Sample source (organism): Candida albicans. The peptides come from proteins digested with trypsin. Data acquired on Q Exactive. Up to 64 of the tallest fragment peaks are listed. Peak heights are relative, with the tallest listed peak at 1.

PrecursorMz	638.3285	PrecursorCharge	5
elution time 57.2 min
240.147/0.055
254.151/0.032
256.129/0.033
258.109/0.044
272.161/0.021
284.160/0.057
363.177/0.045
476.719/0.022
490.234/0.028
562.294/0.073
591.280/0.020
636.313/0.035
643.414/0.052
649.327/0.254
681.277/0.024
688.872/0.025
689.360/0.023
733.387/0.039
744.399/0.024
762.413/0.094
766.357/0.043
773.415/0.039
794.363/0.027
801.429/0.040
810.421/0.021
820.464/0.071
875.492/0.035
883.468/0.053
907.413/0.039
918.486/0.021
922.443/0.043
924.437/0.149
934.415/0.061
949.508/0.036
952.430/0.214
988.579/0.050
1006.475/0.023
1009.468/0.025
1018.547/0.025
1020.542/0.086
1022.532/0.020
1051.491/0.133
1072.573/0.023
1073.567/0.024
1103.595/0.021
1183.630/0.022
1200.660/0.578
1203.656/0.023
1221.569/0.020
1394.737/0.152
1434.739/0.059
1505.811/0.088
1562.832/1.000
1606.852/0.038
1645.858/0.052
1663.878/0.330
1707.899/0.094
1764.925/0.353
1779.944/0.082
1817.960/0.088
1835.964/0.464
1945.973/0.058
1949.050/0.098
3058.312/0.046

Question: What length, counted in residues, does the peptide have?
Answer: 30 residues long.

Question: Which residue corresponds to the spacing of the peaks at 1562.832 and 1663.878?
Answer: The interval measures 101.046 and matches threonine (T), residue mass 101.048.

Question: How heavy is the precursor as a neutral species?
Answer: Computed: 3186.606 Da. Method: (m/z − 1.00728) × 5.

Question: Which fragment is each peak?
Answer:
y5	562.294
y6	649.327
y7	762.413
y8	875.492
y9	988.579
y11	1200.660
y12	1394.737
y13^2+	733.387
y14	1562.832
y15	1663.878
y16	1764.925
y17	1835.964
y17^2+	918.486
y18	1949.050
y19^2+	1018.547
b3	272.161
b8	766.357
b9	952.430
b9^2+	476.719
b10	1051.491
y7-H2O	744.399
y11-NH3	1183.630
y12-H2O^2+	688.872
y12-NH3^2+	689.360
y15-H2O	1645.858
y17-H2O	1817.960
b3-H2O	254.151
b9-H2O	934.415
b12-H2O	1221.569
a9	924.437
internal PAH[+57.0215]	363.177

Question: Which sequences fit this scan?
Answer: GTLEGHNGWVTSLATTPAH[+57.0215]PDLLLSGSRDK [fairly high, 90%]

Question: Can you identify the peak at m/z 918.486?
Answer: The m/z 918.486 peak is y17^2+, meaning the last 17 residues (ATTPAHPDLLLSGSRDK), charge 2+.

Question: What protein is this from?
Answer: Small ribosomal subunit protein RACK1 (ASC1, P83774), residues 11 to 40.